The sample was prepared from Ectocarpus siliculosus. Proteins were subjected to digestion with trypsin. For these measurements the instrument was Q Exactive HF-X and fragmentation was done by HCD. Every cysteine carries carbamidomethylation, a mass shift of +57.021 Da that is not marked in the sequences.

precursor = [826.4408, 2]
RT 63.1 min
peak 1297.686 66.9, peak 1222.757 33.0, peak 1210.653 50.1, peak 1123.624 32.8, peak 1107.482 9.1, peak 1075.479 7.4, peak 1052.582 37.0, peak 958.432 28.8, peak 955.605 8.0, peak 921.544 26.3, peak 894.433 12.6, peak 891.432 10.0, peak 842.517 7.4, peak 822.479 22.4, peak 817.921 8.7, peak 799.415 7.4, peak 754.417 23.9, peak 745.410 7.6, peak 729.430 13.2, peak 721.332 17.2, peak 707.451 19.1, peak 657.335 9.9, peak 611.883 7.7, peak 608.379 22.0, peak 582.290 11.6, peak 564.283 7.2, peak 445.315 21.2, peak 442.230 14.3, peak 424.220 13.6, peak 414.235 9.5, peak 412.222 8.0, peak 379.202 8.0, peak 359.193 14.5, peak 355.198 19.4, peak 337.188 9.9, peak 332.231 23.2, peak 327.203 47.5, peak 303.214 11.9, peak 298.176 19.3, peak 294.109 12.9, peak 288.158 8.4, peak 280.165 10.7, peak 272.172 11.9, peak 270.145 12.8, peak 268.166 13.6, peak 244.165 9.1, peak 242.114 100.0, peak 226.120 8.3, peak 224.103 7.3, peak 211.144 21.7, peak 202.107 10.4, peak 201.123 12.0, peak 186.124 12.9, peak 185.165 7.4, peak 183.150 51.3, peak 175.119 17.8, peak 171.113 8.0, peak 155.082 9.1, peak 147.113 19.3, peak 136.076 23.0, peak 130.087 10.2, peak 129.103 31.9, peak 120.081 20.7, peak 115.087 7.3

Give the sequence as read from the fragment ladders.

Precursor (2+) at m/z 826.4408: neutral mass 1650.867 Da.

Here is the y series, read from the C-terminus and starting from water plus a proton (19.018):
y1 147.113: +128.095 = K
y3 332.231: +185.118 = a gap consistent with G + K
y4 445.315: +113.084 = L/I
y5 608.379: +163.064 = Y
y6 707.451: +99.072 = V
y7 822.479: +115.028 = D
y8 921.544: +99.065 = V
y9 1052.582: +131.038 = M
y10 1123.624: +71.042 = A
y11 1210.653: +87.029 = S
y12 1297.686: +87.033 = S
Beyond the last y ion, up to the whole peptide (MH+): 354.19 = residues not identified by this step

b ladder as read from the N-terminus, with a proton (1.007) as the base:
b ion 242.114: +241.107 = residues not identified by this step
b ion 355.198: +113.084 = L/I
b ion 442.230: +87.032 = S

Combined: (241.107 Da)LSSAMVDVYL(185.118 Da)K. These steps give only the mass of each gap. Each L may be isoleucine.

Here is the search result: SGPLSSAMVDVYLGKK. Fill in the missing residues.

- SGP: calculated 241.106, observed 241.107
- GK: calculated 185.116, observed 185.118
The whole peptide comes to 1650.865 Da, against 1650.867 measured.

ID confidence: very high, 99%
Matched peaks: 129.103 -> y1-H2O; 130.087 -> y1-NH3; 136.076 -> Y immonium; 147.113 -> y1; 155.082 -> int(GP); 171.113 -> int(LG); 183.150 -> int(PL-CO); 186.124 -> int(GK); 201.123 -> int(LS); 211.144 -> int(PL); 224.103 -> b3-H2O; 242.114 -> b3; 268.166 -> int(GPL); 270.145 -> int(LSS-H2O); 280.165 -> int(PLS-H2O); 288.158 -> int(LSS); 298.176 -> int(PLS); 327.203 -> a4; 332.231 -> y3; 337.188 -> b4-H2O; 355.198 -> b4; 359.193 -> int(LSSA); 414.235 -> a5; 424.220 -> b5-H2O; 442.230 -> b5; 445.315 -> y4; 582.290 -> b7-H2O; 608.379 -> y5; 707.451 -> y6; 745.410 -> y14-H2O++; 754.417 -> y14++; 817.921 -> prec-NH3++; 822.479 -> y7; 921.544 -> y8; 1052.582 -> y9; 1123.624 -> y10; 1210.653 -> y11; 1297.686 -> y12